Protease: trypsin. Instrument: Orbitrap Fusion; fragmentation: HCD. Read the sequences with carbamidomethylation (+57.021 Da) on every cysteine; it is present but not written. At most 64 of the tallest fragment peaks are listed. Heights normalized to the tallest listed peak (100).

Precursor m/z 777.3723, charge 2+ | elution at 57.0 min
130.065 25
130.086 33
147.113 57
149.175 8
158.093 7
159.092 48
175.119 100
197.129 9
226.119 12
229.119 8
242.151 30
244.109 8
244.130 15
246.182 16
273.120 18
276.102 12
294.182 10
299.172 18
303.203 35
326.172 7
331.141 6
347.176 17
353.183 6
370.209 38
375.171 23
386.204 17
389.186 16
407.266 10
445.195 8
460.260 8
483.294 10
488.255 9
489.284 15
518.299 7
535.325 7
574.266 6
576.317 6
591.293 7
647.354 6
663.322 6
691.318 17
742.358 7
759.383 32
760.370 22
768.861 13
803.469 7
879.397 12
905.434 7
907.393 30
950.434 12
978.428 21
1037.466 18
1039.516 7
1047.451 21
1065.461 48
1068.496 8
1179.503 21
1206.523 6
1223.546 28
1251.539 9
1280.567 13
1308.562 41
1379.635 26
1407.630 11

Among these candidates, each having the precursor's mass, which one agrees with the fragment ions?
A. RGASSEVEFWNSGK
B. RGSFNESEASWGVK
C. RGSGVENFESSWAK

Answer: B
Matched b and y ions per candidate: 3 for A, 13 for B and 2 for C.

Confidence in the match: 99%
Peak annotations: 130.086: y_1-NH3, 147.113: y_1, 159.092: imm(W), 244.109: int. WG, 246.182: y_2, 303.203: y_3, 331.141: int. SWG, 445.195: b_8-H2O++, 489.284: y_4, 576.317: y_5, 647.354: y_6, 663.322: a_6, 691.318: b_6, 768.861: precursor-NH3++, 879.397: a_8, 907.393: b_8, 950.434: a_9, 978.428: b_9, 1037.466: a_10, 1047.451: b_10-H2O, 1065.461: b_10, 1223.546: a_11, 1251.539: b_11, 1280.567: a_12, 1308.562: b_12, 1379.635: y_13-H2O, 1407.630: b_13